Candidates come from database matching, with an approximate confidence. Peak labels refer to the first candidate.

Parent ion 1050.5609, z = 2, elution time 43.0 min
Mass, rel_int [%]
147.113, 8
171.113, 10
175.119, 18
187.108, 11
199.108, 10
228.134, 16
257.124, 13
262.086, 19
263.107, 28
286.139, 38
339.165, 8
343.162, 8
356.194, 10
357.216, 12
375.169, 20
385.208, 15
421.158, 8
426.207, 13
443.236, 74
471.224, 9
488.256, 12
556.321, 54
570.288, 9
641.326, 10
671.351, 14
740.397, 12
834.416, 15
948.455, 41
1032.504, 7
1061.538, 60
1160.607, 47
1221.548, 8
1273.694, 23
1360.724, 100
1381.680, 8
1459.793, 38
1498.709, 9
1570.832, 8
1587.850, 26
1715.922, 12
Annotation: y12 = 1360.724; y4 = 443.236; y9 = 1061.538; y5 = 556.321; y10 = 1160.607; y8 = 948.455; y13 = 1459.793; b3 = 286.139; y14 = 1587.850; y11 = 1273.694; y1 = 175.119; int. VQ = 228.134; b4 = 385.208; y7 = 834.416; y6 = 671.351; y4-NH3 = 426.207; int. QQ = 257.124; b7 = 740.397; y15 = 1715.922; a4 = 357.216; int. VS = 187.108; b6 = 641.326; b2 = 171.113; int. VQQ = 356.194; int. DVQ = 343.162; y14-NH3 = 1570.832
Putative IDs:
  GIDVQQVSLVINYDLPGNR	99%
Mods: none
Formula: C92H150N26O30
Calculated mass: 2099.1011 Da
Precursor error: +2.9 ppm
Intensity explained: 81%
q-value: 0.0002
From protein: RNA helicase (pdam_00023652, A0A3M6TQ04)
Protein positions: 347-365
Neutral mass: 2099.107 Da
Order not shown by the fragments: G1-I2, P16-N18

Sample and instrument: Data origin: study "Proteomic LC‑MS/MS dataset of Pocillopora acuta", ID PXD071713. The sample originates from Pocillopora acuta. The sample: material: whole larvae (pool of 10); time: stage 4 settler. The sample was digested using trypsin. Mass spectrometer: Q Exactive HF. Fragmentation method: HCD.